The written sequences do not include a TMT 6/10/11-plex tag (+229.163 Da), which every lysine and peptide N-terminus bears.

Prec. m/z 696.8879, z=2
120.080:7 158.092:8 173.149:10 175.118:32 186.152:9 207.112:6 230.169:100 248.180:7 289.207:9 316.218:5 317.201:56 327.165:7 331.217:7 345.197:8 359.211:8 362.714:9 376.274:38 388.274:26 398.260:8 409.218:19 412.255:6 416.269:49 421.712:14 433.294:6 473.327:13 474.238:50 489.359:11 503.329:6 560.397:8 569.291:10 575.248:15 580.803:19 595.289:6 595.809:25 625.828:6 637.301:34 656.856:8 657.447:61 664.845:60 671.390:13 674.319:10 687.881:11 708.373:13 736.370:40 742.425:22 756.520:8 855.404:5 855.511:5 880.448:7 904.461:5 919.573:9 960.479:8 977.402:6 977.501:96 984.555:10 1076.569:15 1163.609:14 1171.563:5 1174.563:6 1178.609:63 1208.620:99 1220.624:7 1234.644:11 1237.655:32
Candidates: {"SVPGTALESFR": "99%"}
PTMs: only the fixed ones
Theoretical neutral mass: 1391.7612 Da
Precursor mass error: +0.1 ppm
Share of listed intensity explained: 40%
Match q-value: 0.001
Precursor neutral mass: 1391.761 Da
Identified fragments:
230.169: intact tag
977.501: y9
317.201: b1
416.269: b2
175.118: y1
388.274: a2
742.425: b6
409.218: y3
1076.569: y10
671.390: b5
687.881: parent-H2O^2
569.291: int(PGTALE)
984.555: b8
289.207: a1
398.260: b2-H2O
960.479: y9-NH3
158.092: y1-NH3
120.080: imm. F
327.165: int(PGTA)
880.448: y8
855.511: b7

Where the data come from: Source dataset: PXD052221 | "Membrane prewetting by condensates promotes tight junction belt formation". The sample comes from Canis lupus familiaris. Recorded for this sample: strain: MDCK-II. Digestion was done with trypsin. The mass spectrometer used for acquisition was Orbitrap Fusion Lumos.